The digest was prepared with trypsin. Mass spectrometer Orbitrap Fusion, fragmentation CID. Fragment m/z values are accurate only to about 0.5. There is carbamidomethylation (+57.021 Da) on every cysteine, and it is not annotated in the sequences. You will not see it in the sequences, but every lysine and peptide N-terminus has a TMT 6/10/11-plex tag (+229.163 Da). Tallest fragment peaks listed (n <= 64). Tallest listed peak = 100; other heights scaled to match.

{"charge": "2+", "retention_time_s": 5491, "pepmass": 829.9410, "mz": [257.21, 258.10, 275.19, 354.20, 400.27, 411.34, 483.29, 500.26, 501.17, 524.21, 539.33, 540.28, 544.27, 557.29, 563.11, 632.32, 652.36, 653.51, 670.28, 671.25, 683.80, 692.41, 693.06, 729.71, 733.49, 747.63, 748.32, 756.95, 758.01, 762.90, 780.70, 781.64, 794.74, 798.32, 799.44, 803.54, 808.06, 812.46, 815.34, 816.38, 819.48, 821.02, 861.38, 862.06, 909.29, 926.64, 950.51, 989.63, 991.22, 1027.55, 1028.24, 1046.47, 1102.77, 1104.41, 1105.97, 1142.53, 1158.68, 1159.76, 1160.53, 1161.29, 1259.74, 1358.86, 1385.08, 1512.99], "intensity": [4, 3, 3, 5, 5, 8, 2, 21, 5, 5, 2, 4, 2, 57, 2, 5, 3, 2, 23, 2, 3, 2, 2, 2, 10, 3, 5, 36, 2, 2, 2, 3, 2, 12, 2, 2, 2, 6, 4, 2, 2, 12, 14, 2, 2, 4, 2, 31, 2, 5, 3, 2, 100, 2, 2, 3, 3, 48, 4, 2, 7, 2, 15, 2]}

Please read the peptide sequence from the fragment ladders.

The precursor has m/z 829.9410 and charge 2+, which gives a neutral mass of 1657.867 Da.

y series | from C-terminus | start H2O + H+ (19.018):
y2 275.19: +256.17 = possibly Q + Q
y4 500.26: +225.07 = a gap that could be P + Q
y5 557.29: +57.03 = G
y6 670.28: +112.99 = L/I
y7 798.32: +128.04 = Q
y8 926.64: +128.32 = Q
y9 1027.55: +100.91 = T
y10 1158.68: +131.13 = M
y11 1259.74: +101.06 = T
Between the last y ion and the whole peptide (MH+): 399.13 = a gap that could be A + V, or G + L/I, after taking off the terminal +229.16

With a proton (1.007) as the starting point, the b ladder from the N-terminus reads:
b2 400.27: +399.26 = a gap that could be A + V, or G + L/I, after taking off the terminal +229.16
b4 632.32: +232.05 = a gap that could be M + T
b5 733.49: +101.17 = T
b6 861.38: +127.89 = Q
b7 989.63: +128.25 = Q
b8 1102.77: +113.14 = L/I
b9 1159.76: +56.99 = G
b11 1385.08: +225.32 = a gap that could be P + Q
b12 1512.99: +127.91 = Q
Difference between MH+ less water and the last b ion: 127.87 = Q

These singly charged ions give only part of the sequence: <gap 399.26>TMTQQLG<gap 225.32>QQ. L = Leu or Ile.

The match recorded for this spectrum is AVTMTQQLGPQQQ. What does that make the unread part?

399.26: (+229.16)-AV, 399.268 by calculation
225.32: PQ, 225.111 by calculation
Calculated mass 1657.866 Da; observed 1657.867 Da.

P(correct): 0.99
Peak annotations: 275.19 y2+; 500.26 y4+; 557.29 y5+; 670.28 y6+; 798.32 y7+; 926.64 y8+; 1027.55 y9+; 1158.68 y10+; 1259.74 y11+; 400.27 b2+; 632.32 b4+; 733.49 b5+; 861.38 b6+; 989.63 b7+; 1102.77 b8+; 1159.76 b9+; 1385.08 b11+; 1512.99 b12+; 257.21 y2-H2O+; 539.33 y5-H2O+; 540.28 y5-NH3+; 652.36 y6-H2O+; 1142.53 b9-NH3+; 821.02 parent-H2O++; 671.25 y6+ M+1; 799.44 y7+ M+1